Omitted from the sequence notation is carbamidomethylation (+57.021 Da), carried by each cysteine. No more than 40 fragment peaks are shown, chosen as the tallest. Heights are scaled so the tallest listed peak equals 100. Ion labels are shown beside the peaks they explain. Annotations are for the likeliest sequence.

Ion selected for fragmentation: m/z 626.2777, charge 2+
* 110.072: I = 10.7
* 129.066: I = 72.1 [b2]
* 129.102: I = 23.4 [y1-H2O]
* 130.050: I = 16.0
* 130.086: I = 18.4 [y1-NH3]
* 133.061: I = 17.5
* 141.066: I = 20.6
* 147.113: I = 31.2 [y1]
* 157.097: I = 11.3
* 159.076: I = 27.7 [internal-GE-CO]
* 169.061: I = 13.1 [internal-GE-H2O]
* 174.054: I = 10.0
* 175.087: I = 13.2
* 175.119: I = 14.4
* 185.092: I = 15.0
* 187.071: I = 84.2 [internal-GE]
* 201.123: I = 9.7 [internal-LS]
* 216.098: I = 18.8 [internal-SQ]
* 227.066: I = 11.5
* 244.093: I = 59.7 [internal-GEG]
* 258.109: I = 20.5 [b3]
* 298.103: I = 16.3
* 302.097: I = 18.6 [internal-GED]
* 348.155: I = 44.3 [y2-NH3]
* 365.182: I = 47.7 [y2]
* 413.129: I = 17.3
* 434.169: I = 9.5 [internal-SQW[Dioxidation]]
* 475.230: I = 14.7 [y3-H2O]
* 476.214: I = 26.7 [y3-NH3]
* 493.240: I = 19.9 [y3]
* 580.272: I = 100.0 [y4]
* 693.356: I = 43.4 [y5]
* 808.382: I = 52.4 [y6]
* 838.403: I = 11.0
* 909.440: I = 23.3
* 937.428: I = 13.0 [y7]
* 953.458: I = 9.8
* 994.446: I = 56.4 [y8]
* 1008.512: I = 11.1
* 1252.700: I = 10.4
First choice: AGEGEDLSQW[Dioxidation]K (90%)
Modifications: dioxidation on W10 | Elemental formula: C52H78N14O22 | Precursor error: -0.5 ppm | Intensity explained: 78%

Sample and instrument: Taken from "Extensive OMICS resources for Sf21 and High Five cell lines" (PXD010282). The study covers Spodoptera frugiperda and Trichoplusia ni. Recorded for this sample: strain: Sf21; material: cells; extract: tryptic peptides, high pH reversed-phase prefractionated; method: MaxQuant Andromeda peak list, HCD FTMS. Peptides were generated by digestion with trypsin. The software merged each recognised isotope cluster into one peak at charge 1.